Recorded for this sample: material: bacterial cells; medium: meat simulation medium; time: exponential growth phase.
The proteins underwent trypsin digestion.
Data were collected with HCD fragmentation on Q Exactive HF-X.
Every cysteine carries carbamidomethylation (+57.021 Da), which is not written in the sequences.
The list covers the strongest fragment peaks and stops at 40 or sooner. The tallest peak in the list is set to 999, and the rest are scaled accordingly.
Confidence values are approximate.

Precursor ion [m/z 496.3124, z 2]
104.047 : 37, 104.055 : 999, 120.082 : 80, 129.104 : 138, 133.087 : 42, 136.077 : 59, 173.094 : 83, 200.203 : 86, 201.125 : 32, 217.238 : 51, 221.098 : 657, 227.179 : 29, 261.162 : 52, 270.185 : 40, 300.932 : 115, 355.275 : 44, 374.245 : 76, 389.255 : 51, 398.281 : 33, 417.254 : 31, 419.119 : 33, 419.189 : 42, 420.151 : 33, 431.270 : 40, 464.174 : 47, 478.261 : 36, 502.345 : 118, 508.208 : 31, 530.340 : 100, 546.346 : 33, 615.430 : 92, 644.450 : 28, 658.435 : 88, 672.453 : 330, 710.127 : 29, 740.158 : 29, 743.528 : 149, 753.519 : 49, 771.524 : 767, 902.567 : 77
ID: KLFLLGVMA - 99%
Molecular formula: C48H82N10O10S
Precursor error: +16.8 ppm
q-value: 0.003
Precursor neutral mass: 990.610 Da
Specificity: one end was not made by the enzyme
Peak assignments: 221.098 y2+, 389.255 b3+, 502.345 b4+, 615.430 b5+, 672.453 b6+, 771.524 b7+, 902.567 b8+, 753.519 b7-H2O+, 743.528 a7+, 227.179 LL internal, 261.162 LF internal, 270.185 LGV internal, 374.245 LFL internal, 431.270 FLLG internal, 104.055 immonium M, 120.082 immonium F